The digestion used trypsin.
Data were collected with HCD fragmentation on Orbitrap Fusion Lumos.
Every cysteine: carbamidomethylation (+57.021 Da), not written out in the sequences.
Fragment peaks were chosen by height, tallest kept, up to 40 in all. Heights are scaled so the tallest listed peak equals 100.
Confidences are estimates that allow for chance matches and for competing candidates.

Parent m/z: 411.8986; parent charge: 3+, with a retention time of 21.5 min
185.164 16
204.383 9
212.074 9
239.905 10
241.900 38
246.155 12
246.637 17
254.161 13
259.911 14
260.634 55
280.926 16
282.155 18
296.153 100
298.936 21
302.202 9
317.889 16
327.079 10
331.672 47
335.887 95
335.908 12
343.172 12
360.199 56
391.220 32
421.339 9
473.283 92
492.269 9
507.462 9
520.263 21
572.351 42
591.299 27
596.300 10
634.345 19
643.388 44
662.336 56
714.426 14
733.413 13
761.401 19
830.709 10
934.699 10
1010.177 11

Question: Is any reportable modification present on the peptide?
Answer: No reportable modification.

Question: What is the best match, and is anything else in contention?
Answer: {"PRHEAAVLNAR": 0.99}

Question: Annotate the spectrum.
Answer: 246.155 = y2, 360.199 = y3, 473.283 = y4, 572.351 = y5, 643.388 = y6, 714.426 = y7, 254.161 = b2, 391.220 = b3, 520.263 = b4, 260.634 = b4++, 591.299 = b5, 296.153 = b5++, 662.336 = b6, 331.672 = b6++, 761.401 = b7, 343.172 = y3-NH3, 492.269 = a4, 634.345 = a6, 733.413 = a7

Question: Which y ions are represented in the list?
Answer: y2, y3, y4, y5, y6 and y7.

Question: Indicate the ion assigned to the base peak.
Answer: The ion at m/z 296.153 is b5++, corresponding to the first 5 residues (PRHEA), charge 2+.